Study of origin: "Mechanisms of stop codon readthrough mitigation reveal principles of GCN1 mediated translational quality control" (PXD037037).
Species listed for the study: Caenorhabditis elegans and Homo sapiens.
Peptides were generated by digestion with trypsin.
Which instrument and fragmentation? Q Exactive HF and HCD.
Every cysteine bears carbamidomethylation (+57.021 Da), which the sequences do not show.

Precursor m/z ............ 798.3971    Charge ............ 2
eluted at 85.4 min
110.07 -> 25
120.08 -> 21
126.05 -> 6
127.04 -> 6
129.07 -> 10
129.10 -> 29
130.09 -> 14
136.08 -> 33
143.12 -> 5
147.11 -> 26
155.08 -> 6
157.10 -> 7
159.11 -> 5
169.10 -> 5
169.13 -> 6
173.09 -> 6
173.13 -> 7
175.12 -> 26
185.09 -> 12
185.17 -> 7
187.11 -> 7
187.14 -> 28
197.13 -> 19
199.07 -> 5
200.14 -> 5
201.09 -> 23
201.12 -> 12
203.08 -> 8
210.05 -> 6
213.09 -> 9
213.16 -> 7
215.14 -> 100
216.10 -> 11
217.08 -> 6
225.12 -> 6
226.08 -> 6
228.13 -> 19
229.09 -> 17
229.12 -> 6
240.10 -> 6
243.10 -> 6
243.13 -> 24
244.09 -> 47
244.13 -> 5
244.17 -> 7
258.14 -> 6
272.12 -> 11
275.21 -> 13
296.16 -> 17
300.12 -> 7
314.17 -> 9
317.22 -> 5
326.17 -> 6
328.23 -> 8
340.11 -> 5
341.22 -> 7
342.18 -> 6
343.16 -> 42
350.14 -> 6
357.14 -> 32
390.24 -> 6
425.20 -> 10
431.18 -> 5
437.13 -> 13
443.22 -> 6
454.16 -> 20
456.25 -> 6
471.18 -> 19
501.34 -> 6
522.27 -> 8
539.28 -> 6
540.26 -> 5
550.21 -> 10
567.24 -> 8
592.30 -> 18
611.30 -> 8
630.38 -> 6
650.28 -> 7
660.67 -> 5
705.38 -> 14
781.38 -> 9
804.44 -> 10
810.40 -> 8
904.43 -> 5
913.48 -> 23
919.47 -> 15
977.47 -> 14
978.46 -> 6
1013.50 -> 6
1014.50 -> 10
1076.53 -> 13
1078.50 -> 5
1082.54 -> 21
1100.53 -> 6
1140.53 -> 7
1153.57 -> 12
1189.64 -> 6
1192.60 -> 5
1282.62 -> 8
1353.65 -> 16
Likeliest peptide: EIAEAYDVLSDDKK
Reliability: 99%
Chemical formula: C69H110N16O27
Calculated mass: 1594.7726 Da
Precursor error: +4.4 ppm
Protein match: DnaJ homolog subfamily B member 13 (dnj-13, Q20774)
Protein's organism: Caenorhabditis elegans
Measured neutral mass: 1594.780 Da
Order not fixed by the main ion series: E1-I2, S10-D11
Marked peaks: 215.14 a2+, 136.08 Imm-Y, 129.10 y1-H2O+, 147.11 y1+, 243.13 b2+, 1082.54 y9+, 592.30 y5+, 296.16 b3-H2O+, 1353.65 y12+, 919.47 y8+, 130.09 y1-NH3+, 705.38 y6+, 275.21 y2+, 1153.57 y10+, 272.12 internal AEA, 804.44 y7+, 425.20 b4-H2O+, 314.17 b3+, 1282.62 y11+, 390.24 y3+, 225.12 b2-H2O+, 350.14 internal AYD, 443.22 b4+, 431.18 internal LSDD